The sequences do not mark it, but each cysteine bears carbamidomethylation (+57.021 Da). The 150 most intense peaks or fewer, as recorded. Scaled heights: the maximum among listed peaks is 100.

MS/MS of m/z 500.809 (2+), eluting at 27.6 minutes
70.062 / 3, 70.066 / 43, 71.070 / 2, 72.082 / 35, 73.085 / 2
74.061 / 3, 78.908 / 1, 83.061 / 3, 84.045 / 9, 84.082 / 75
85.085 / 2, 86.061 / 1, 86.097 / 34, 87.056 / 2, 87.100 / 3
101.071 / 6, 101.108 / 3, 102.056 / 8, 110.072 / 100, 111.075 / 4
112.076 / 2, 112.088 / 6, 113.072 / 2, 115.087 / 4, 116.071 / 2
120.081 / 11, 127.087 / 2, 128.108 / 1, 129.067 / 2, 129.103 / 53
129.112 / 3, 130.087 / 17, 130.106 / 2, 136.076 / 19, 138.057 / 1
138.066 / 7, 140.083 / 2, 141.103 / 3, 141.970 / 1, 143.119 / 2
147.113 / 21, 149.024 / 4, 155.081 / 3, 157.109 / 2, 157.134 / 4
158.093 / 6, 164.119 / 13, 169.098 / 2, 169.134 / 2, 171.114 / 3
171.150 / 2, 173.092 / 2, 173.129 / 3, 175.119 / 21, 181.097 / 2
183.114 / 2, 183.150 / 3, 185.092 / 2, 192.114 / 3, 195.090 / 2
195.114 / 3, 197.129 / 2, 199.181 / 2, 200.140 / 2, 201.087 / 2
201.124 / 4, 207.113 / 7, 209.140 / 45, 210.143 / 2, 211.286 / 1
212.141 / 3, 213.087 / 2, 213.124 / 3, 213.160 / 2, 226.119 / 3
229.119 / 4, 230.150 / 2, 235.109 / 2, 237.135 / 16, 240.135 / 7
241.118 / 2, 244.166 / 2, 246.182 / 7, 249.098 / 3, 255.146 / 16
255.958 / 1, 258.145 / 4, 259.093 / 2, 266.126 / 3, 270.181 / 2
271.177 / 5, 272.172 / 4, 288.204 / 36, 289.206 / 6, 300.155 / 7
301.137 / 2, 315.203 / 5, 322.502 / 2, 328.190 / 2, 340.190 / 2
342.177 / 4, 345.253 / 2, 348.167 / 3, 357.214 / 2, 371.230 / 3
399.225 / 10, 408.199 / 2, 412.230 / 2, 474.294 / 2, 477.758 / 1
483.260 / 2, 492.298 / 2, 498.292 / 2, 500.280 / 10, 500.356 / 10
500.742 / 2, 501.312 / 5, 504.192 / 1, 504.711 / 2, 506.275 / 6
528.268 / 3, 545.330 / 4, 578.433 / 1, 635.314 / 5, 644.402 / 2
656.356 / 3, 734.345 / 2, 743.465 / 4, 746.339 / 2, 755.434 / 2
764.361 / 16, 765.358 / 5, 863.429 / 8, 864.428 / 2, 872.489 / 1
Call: KEVVAEVVK
ID confidence: very likely
Alternatives: n/a
Matched intensity: 29%; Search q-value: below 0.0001; Source protein: H/ACA ribonucleoprotein complex subunit DKC1 (DKC1, O60832); Species: Homo sapiens; Measured neutral mass: 999.603 Da
Fragment ions: 147.113 y1; 246.182 y2; 345.253 y3; 474.294 y4; 545.330 y5; 644.402 y6; 743.465 y7; 258.145 b2; 357.214 b3; 656.356 b6; 755.434 b7; 129.103 y1-H2O; 130.087 y1-NH3; 240.135 b2-H2O; 241.118 b2-NH3; 340.190 b3-NH3; 101.108 a1; 230.150 a2; 492.298 precursor-NH3++; 72.082 imm(V); 84.045 imm(E-H2O); 84.082 imm(K-NH3); 102.056 imm(E); 73.085 imm(V) M+1; 85.085 imm(K-NH3) M+1; 130.106 y1-H2O M+1

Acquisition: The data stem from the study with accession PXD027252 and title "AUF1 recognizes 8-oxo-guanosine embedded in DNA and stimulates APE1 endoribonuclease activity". The sample under study is from Homo sapiens. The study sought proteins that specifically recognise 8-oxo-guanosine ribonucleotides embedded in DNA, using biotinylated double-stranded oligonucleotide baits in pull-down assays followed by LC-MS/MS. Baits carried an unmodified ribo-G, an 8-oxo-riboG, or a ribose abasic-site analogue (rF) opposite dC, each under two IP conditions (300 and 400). Enzymatic digestion was performed using trypsin. Recorded with HCD fragmentation (instrument: Q Exactive).